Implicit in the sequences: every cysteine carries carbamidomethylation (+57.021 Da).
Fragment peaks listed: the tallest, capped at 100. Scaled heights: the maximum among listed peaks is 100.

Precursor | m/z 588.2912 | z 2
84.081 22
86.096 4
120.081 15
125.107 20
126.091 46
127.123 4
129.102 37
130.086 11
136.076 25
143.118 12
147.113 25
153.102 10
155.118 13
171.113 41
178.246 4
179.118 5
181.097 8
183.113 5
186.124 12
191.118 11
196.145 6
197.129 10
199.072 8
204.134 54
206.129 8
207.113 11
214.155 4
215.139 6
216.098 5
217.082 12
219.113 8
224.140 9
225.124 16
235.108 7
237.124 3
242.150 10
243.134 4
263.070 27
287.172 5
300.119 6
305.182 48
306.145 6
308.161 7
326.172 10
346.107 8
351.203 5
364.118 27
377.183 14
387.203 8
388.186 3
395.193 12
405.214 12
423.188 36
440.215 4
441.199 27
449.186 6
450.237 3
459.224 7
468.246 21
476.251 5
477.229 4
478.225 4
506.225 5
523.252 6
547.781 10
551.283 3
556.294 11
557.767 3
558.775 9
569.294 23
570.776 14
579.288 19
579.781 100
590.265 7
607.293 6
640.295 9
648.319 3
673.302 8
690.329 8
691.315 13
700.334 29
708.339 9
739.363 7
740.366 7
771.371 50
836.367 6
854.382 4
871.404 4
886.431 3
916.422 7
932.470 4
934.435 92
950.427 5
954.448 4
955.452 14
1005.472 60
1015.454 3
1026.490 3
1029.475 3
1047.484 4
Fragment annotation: 147.113 [y1]; 204.134 [y2]; 305.182 [y3]; 468.246 [y4]; 569.294 [y5]; 700.334 [y6]; 771.371 [y7]; 934.435 [y8]; 1005.472 [y9]; 171.113 [b1]; 242.150 [b2]; 405.214 [b3]; 476.251 [b4]; 607.293 [b5]; 708.339 [b6]; 871.404 [b7]; 1029.475 [b9]; 129.102 [y1-H2O]; 130.086 [y1-NH3]; 186.124 [y2-H2O]; 287.172 [y3-H2O]; 450.237 [y4-H2O]; 551.283 [y5-H2O]; 377.183 [y7-H2O(2+)]; 916.422 [y8-H2O]; 224.140 [b2-H2O]; 225.124 [b2-NH3]; 387.203 [b3-H2O]; 388.186 [b3-NH3]; 459.224 [b4-NH3]; 590.265 [b5-NH3]; 690.329 [b6-H2O]; 691.315 [b6-NH3]; 854.382 [b7-NH3]; 954.448 [b8-H2O]; 143.118 [a1]; 214.155 [a2]; 579.288 [parent-H2O(2+)]; 579.781 [parent-NH3(2+)]; 207.113 [int(AY-CO)]; 235.108 [int(AY)]; 306.145 [int(AYA)]; 423.188 [int(TYTG)]; 84.081 [imm. K-NH3]; 136.076 [imm. Y]
Matches: {"[Acetyl]-KAYAMTYTGK": "high, 90%"}
Mods: acetylation on the N-terminus; Formula: C53H82N12O16S; Calculated mass: 1174.5692 Da; Mass error: -1.2 ppm; Intensity explained: 65%; Observed mass: 1174.568 Da; Residues whose order the peaks leave open: none

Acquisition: The sample was prepared from Prevotella intermedia ATCC 25611 = DSM 20706. The proteins underwent trypsin digestion. Instrument | Orbitrap Fusion Lumos.